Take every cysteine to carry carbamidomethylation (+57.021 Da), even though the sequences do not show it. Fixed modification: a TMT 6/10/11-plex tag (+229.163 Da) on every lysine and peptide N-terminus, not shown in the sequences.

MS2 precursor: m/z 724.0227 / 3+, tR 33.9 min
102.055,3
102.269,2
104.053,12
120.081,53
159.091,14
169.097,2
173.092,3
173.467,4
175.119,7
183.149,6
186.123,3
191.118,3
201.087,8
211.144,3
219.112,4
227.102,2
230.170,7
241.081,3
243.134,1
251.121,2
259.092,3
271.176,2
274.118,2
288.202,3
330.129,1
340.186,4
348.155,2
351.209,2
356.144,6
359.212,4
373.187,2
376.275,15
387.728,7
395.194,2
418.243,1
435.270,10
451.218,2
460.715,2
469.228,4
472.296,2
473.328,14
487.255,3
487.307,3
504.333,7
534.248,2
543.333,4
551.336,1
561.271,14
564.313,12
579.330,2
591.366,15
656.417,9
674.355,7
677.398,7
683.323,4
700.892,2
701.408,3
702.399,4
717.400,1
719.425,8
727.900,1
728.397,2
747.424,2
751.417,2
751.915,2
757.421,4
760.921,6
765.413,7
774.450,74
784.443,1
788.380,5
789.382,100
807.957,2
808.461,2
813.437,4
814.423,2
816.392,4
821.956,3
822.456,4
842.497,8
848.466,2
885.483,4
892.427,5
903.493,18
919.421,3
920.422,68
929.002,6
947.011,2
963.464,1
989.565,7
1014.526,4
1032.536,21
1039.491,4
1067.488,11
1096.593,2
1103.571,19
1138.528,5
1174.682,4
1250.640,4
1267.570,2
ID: ESDLDMFAEEPIEFIR, secure
PTMs: only the fixed ones
Theoretical neutral mass: 2169.0503 Da
Cleavages seen: 14 of 15
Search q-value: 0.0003
Protein match: Importin N-terminal domain-containing protein (CTHT_0061850, G0SFF4)
Location: 352-367
Organism: Chaetomium thermophilum
Precursor neutral mass: 2169.046 Da
Order not fixed by the main ion series: S2-D3
Peak annotations:
789.382: b5
774.450: y6
920.422: b6
120.081: imm(F)
1032.536: y8
1103.571: y9
903.493: y7
561.271: b3
104.053: imm(M)
564.313: y4
1067.488: b7
435.270: y3
201.087: int. AE
175.119: y1
674.355: b4
230.170: cleaved tag
677.398: y5
387.728: y6 2+
356.144: int. EEP
183.149: int. PI-CO
1138.528: b8
892.427: a6
885.483: y7-H2O
359.212: b1
469.228: int. EEPI
340.186: int. EPI
1014.526: y8-H2O
1250.640: y10
219.112: int. FA
1039.491: a7
757.421: y6-NH3
211.144: int. PI
259.092: int. EE
173.092: int. AE-CO
487.255: int. PIEF
288.202: y2
241.081: int. EE-H2O
191.118: int. FA-CO
102.055: imm(E)
1267.570: b9
227.102: int. EP
348.155: int. FAE
271.176: y2-NH3
243.134: int. IE
330.129: int. AEE

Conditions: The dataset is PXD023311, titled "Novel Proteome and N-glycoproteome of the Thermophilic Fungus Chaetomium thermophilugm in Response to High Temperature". Species of origin: Thermochaetoides thermophila. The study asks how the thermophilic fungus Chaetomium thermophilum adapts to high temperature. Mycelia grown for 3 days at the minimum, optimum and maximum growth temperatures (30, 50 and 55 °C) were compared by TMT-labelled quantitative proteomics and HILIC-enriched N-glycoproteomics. The sample: strain: CGMCC 3.17990; material: mycelium; medium: CCM medium; time: 3 days growth; temperature: 30, 50 and 55 °C mixed in one TMT set; fraction: 1. Digestion of the proteins employed trypsin. Mass spectrometer: Q Exactive Plus. Fragmentation method: HCD.